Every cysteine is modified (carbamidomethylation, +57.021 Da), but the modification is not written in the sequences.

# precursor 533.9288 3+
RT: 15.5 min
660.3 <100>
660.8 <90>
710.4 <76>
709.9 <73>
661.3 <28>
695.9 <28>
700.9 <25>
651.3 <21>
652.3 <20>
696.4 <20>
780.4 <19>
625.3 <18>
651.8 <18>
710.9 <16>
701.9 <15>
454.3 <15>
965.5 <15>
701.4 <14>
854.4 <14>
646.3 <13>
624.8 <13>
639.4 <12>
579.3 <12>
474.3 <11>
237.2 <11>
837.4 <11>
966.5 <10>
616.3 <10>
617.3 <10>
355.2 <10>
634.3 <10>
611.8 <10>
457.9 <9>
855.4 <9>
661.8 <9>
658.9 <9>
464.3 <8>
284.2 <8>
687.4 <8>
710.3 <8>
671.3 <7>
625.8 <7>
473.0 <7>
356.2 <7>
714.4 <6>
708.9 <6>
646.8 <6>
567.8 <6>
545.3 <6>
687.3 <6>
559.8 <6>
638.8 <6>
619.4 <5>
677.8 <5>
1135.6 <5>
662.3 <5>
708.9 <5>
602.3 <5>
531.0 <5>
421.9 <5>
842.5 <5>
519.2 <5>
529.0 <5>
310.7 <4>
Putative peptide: VHGGLDSNGKPADAVY
Assignment confidence: secure, 99%
Could also be: none in contention
Modified residues: none; Molecular formula: C69H106N20O24; Theoretical neutral mass: 1598.7689 Da; Error: -2.7 ppm; Intensity explained: 35%; Backbone bonds with an ion: 10 of 15; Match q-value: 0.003; Protein's organism: Homo sapiens; Precursor neutral mass: 1598.765 Da
Fragment ions:
660.3 <100> = b14^2
660.8 <90> = unassigned
710.4 <76> = unassigned
709.9 <73> = b15^2
661.3 <28> = unassigned
695.9 <28> = unassigned
700.9 <25> = b15-H2O^2
651.3 <21> = b14-H2O^2
652.3 <20> = unassigned
696.4 <20> = unassigned
780.4 <19> = b8
625.3 <18> = unassigned
651.8 <18> = unassigned
710.9 <16> = unassigned
701.9 <15> = unassigned
454.3 <15> = unassigned
965.5 <15> = b10
701.4 <14> = unassigned
854.4 <14> = unassigned
646.3 <13> = unassigned
624.8 <13> = b13^2
639.4 <12> = unassigned
579.3 <12> = b6
474.3 <11> = unassigned
237.2 <11> = b2
837.4 <11> = b9
966.5 <10> = b10+i
616.3 <10> = unassigned
617.3 <10> = y6-H2O
355.2 <10> = b11^3
634.3 <10> = unassigned
611.8 <10> = unassigned
457.9 <9> = unassigned
855.4 <9> = unassigned
661.8 <9> = unassigned
658.9 <9> = unassigned
464.3 <8> = b5
284.2 <8> = unassigned
687.4 <8> = unassigned
710.3 <8> = unassigned
671.3 <7> = unassigned
625.8 <7> = unassigned
473.0 <7> = unassigned
356.2 <7> = unassigned
714.4 <6> = unassigned
708.9 <6> = unassigned
646.8 <6> = unassigned
567.8 <6> = unassigned
545.3 <6> = unassigned
687.3 <6> = unassigned
559.8 <6> = y11-H2O^2
638.8 <6> = unassigned
619.4 <5> = unassigned
677.8 <5> = unassigned
1135.6 <5> = unassigned
662.3 <5> = unassigned
708.9 <5> = unassigned
602.3 <5> = unassigned
531.0 <5> = unassigned
421.9 <5> = unassigned
842.5 <5> = unassigned
519.2 <5> = unassigned
529.0 <5> = unassigned
310.7 <4> = unassigned

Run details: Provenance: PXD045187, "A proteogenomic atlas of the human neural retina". The biological source of the sample is Homo sapiens. The sample: material: neural retina; clinical group: healthy (no visual impairment). Protease: chymotrypsin. Mass spectrometer used: timsTOF Pro 2. The fragment scans are low resolution (about ±0.5 m/z).